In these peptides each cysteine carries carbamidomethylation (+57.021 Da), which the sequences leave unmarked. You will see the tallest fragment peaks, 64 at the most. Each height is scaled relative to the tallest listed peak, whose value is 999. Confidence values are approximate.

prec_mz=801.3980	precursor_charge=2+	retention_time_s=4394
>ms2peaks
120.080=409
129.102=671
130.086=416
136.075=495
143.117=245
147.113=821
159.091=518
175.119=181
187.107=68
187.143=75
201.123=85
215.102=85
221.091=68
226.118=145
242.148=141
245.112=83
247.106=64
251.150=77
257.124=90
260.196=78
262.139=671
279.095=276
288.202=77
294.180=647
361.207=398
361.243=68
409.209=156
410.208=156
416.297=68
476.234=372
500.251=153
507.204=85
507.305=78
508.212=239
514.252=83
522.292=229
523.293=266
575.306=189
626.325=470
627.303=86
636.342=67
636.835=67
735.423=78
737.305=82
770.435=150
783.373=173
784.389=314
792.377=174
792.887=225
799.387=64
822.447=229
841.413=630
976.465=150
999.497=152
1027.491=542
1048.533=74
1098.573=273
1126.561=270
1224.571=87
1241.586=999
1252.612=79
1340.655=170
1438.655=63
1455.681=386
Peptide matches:
#1 RSPVADSAGWVDVDK | 0.99
Molecular formula: C69H108N20O24; Share of listed intensity explained: 60%; Bond coverage: 8 of 14; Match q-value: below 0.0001; Protein: Sulfide:quinone oxidoreductase, mitochondrial (Sqor, Q9R112); Protein positions: 306-320; Taxon: Mus musculus; Measured neutral mass: 1600.781 Da
Explained peaks:
| m/z | ion |
|---|---|
| 129.10 | y1-H2O |
| 130.09 | y1-NH3 |
| 147.11 | y1 |
| 159.09 | Imm-W |
| 187.11 | int(VD-CO) |
| 215.10 | int(VD) |
| 245.11 | y2-NH3 |
| 262.14 | y2 |
| 361.21 | y3 |
| 476.23 | y4 |
| 500.25 | int(WVDV) |
| 514.25 | b10++ |
| 575.31 | y5 |
| 626.33 | b6 |
| 784.39 | b8 |
| 792.89 | prec-NH3++ |
| 841.41 | b9 |
| 976.47 | y9 |
| 999.50 | a10 |
| 1027.49 | b10 |
| 1126.56 | b11 |
| 1224.57 | b12-NH3 |
| 1241.59 | b12 |
| 1340.66 | b13 |
| 1438.66 | b14-NH3 |
| 1455.68 | b14 |

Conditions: This one is from Mus musculus. Recorded for this sample: genotype: wild type. The proteins were cleaved with trypsin. Mass spectrometer: Q Exactive Plus. Fragmentation method: HCD.